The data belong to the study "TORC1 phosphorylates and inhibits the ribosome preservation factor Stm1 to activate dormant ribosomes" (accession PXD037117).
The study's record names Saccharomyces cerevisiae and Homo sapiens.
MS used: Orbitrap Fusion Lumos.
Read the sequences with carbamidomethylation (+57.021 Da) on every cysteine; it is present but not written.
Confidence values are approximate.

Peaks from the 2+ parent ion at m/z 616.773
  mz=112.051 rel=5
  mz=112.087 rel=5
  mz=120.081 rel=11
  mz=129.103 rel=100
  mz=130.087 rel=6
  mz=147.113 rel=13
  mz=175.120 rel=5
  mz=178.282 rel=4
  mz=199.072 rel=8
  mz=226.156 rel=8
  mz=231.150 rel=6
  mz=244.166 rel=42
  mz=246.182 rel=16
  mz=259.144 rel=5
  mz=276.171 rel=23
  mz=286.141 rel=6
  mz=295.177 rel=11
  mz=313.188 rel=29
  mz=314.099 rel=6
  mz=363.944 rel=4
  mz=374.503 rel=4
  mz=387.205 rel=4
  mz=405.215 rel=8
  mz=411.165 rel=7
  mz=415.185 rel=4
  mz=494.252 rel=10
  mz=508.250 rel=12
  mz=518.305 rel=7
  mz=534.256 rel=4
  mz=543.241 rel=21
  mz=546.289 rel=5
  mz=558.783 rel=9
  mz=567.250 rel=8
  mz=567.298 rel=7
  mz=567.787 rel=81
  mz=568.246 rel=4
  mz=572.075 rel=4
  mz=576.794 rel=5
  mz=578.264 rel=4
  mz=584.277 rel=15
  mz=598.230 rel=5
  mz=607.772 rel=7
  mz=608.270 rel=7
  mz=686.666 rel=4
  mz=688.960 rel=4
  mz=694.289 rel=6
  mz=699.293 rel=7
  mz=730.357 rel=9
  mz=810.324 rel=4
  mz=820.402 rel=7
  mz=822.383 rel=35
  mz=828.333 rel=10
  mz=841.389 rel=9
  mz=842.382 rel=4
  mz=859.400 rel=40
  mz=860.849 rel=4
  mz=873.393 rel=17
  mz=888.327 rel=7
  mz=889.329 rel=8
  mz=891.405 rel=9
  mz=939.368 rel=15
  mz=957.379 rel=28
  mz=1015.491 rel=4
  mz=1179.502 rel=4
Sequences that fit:
- FKEECKS(+79.97)PK | 0.99
Modifications: phosphorylation on S7 | Calculated monoisotopic mass: 1231.5308 Da | Precursor neutral mass: 1231.531 Da | Stretches of unproven order: none
Peak annotations:
120.081: immonium F
129.103: y(1)-H2O+
130.087: y(1)-NH3+
147.113: y(1)+
226.156: y(2)-H2O+
244.166: y(2)+
259.144: b(2)-NH3+
276.171: b(2)+
313.188: y(3)-H3PO4+
387.205: b(3)-H2O+
405.215: b(3)+
411.165: y(3)+
494.252: y(8)-H3PO4++
534.256: b(4)+
543.241: y(8)++
567.787: precursor-H3PO4++
607.772: precursor-H2O++
608.270: precursor-H2O++ isotope
694.289: b(5)+
699.293: y(5)+
730.357: y(6)-H3PO4+
810.324: y(6)-H2O+
822.383: b(6)+
828.333: y(6)+
859.400: y(7)-H3PO4+
891.405: b(7)-H3PO4+
939.368: y(7)-H2O+
957.379: y(7)+